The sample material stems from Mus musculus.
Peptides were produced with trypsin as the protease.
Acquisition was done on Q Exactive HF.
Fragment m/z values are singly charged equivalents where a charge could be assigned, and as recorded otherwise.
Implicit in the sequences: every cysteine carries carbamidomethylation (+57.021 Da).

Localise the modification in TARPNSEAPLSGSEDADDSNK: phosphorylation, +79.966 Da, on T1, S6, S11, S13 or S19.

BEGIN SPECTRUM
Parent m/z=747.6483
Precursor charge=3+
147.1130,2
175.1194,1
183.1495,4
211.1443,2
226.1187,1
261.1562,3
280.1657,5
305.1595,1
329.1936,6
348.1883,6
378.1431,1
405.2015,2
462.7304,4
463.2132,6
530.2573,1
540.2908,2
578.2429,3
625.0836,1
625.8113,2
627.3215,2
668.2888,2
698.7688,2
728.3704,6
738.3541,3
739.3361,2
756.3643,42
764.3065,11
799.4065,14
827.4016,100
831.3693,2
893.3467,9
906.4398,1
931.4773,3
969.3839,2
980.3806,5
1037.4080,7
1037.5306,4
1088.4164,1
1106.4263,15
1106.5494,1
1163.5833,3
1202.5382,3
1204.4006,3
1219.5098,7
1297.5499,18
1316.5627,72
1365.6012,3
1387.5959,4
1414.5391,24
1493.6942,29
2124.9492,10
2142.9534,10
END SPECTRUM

Localized to S11: TARPNSEAPLS[+79.9663]GSEDADDSNK. Modification at S11 explains y9 at 980.3806 and y10 at 1037.4080; modification at S13 does not. Judged by b7 at 756.3643, b8 at 827.4016 and y13 at 1414.5391, the fit is to S11 and not to S6. Fits S11, not S19: y7 at 764.3065, y8 at 893.3467 and y10 at 1037.4080.

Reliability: firm
Marked peaks: 147.11 -> y1, 183.15 -> internal-PL-CO, 211.14 -> internal-PL, 261.16 -> y2, 305.16 -> b6-H2O++, 329.19 -> b3, 348.19 -> y3, 378.14 -> internal-PLS[+79.9663], 405.20 -> b8-H2O++, 462.73 -> b9++, 463.21 -> y4, 540.29 -> b5, 578.24 -> y5, 625.81 -> b13-H3PO4++, 627.32 -> b6, 698.77 -> y13-H2O++, 728.37 -> a7, 738.35 -> b7-H2O, 739.34 -> b7-NH3, 756.36 -> b7, 764.31 -> y7, 799.41 -> a8, 827.40 -> b8, 893.35 -> y8, 906.44 -> b9-H2O, 980.38 -> y9, 1037.41 -> y10, 1037.53 -> b10, 1106.43 -> y11-H3PO4, 1163.58 -> b12-H3PO4, 1204.40 -> y11, 1219.51 -> y12-H3PO4, 1316.56 -> y13-H3PO4, 1387.60 -> y14-H3PO4, 1414.54 -> y13